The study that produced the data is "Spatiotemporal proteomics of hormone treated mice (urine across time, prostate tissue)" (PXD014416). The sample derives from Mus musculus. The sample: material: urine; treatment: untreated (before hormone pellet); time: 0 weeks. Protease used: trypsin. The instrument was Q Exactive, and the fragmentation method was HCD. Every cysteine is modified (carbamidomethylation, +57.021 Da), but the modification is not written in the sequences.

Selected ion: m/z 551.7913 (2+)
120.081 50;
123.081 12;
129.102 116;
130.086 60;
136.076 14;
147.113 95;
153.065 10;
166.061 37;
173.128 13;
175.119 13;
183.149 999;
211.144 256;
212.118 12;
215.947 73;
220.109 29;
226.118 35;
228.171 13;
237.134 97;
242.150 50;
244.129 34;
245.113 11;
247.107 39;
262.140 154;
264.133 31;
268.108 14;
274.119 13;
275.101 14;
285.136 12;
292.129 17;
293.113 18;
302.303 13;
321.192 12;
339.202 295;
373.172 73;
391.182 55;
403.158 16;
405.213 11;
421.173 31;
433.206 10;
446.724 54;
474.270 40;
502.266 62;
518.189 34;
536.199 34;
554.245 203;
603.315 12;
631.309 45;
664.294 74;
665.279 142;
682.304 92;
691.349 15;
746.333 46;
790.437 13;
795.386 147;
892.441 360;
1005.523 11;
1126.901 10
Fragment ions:
ion	m/z
y1-H2O	129.102
y1-NH3	130.086
Imm-Y	136.076
y1	147.113
a2	183.149
b2	211.144
int(LQ)	242.150
y2-H2O	244.129
y2-NH3	245.113
y2	262.140
int(QY-CO)	264.133
int(YE-H2O)	275.101
int(QY)	292.129
int(YE)	293.113
int(PLQ)	339.202
y3-H2O	373.172
y3	391.182
int(QYE-H2O)	403.158
int(LQY)	405.213
int(QYE)	421.173
y7++	446.724
int(PLQY)	502.266
int(QYED)	536.199
y4	554.245
int(PLQYE)	631.309
y5-H2O	664.294
y5-NH3	665.279
y5	682.304
int(PLQYED)	746.333
y6	795.386
y7	892.441
y8	1005.523
Peptide matches:
1. PLPLQYEDK, probability 0.99
Calculated monoisotopic mass: 1101.5706 Da
Matched intensity: 85%
Cleavages seen: 8 of 8
Organism: Mus musculus
Precursor neutral mass: 1101.568 Da